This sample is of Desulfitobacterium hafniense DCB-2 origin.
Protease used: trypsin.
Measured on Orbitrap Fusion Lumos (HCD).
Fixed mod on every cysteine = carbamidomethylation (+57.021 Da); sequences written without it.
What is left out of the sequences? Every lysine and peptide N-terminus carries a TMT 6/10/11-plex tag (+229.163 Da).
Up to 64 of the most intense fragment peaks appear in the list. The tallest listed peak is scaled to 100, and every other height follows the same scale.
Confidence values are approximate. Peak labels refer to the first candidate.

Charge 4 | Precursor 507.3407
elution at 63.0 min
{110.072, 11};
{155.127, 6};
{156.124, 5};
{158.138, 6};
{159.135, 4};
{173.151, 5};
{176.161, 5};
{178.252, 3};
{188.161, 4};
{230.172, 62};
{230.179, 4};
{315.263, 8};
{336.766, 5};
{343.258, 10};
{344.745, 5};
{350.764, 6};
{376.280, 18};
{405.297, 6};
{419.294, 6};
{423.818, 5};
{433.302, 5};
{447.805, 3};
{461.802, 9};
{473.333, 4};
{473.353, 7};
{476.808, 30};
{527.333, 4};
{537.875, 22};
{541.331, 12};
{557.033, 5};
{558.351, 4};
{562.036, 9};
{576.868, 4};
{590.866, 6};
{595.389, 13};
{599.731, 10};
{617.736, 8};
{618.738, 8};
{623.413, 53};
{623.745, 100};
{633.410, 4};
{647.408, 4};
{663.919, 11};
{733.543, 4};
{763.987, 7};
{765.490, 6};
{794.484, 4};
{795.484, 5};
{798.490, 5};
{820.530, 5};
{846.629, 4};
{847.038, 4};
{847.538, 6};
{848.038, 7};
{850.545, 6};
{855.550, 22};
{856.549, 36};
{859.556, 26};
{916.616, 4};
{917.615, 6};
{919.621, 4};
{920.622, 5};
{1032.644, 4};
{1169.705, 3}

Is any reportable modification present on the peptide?
Modifications to report: none.

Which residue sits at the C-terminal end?
Lysine, i.e. K.

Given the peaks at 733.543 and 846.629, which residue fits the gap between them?
The observed gap, 113.086, agrees with the residue mass of leucine or isoleucine (L/I), 113.084.

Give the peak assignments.
ion	m/z
y(1) +K	376.280
y(2) +K	733.543
y(3) +L	846.629
y(3)(2+)	423.818
y(4)(2+) +V	473.353
y(5)(2+) +E	537.875
y(6)(2+) +D	595.389
y(7)(2+) +H	663.919
y(8)(3+) +K	562.036
b(1) +I	343.258
b(2)(2+) +K	350.764
b(3)(2+) +H	419.294
b(4)(2+) +D	476.808
b(5)(2+) +E	541.331
b(6)(2+) +V	590.866
b(7)(2+) +L	647.408
a(1)	315.263
immonium H	110.072
intact tag	230.172

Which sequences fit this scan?
IKHDEVLKK, confident, 99%

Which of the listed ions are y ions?
y1, y2, y3, y4, y5, y6, y7 and y8.

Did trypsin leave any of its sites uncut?
Yes; the enzyme missed 2, after K2 and K8.

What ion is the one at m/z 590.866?
The m/z 590.866 peak is b(6)(2+), meaning the first 6 residues (IKHDEV), charge 2+.